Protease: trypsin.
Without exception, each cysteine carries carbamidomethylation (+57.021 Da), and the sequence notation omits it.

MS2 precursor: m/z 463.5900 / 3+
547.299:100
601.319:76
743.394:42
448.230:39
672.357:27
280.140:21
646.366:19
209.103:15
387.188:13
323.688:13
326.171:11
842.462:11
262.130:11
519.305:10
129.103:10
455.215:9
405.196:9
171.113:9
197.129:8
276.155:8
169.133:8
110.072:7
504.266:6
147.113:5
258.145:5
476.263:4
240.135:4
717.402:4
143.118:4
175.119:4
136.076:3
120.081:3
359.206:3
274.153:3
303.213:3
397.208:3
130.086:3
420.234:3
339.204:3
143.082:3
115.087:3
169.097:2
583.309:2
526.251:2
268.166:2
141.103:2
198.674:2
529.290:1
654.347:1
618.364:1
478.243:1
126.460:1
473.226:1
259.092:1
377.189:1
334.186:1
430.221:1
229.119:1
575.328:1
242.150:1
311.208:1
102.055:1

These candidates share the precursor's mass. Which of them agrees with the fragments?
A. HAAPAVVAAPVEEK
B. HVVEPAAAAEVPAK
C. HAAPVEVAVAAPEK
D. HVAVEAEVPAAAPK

Pick A, HAAPAVVAAPVEEK. Matching b and y ions: 18 for A, 1 for B, 7 for C and 1 for D.

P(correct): 99%
Marked peaks:
147.11: y1 +K
276.16: y2 +E
405.20: y3 +E
504.27: y4 +V
601.32: y5 +P
672.36: y6 +A
743.39: y7 +A
842.46: y8 +V
209.10: b2 +HA
280.14: b3 +A
377.19: b4 +P
448.23: b5 +A
547.30: b6 +V
274.15: b6^2+
646.37: b7 +V
323.69: b7^2+
717.40: b8 +A
359.21: b8^2+
129.10: y1-H2O
130.09: y1-NH3
258.15: y2-H2O
387.19: y3-H2O
583.31: y5-H2O
654.35: y6-H2O
262.13: b3-H2O
430.22: b5-H2O
529.29: b6-H2O
420.23: a5
519.31: a6
115.09: AA-CO internal
141.10: AP-CO internal
143.08: AA internal
143.12: AV-CO internal
169.10: AP internal
169.13: PV-CO internal
171.11: AV internal
197.13: PV internal
229.12: VE internal
240.14: AAP internal
242.15: VAA internal
259.09: EE internal
268.17: PAV internal
326.17: PVE internal
339.20: APAV internal
397.21: APVE internal
455.22: PVEE internal
102.06: immonium E
110.07: immonium H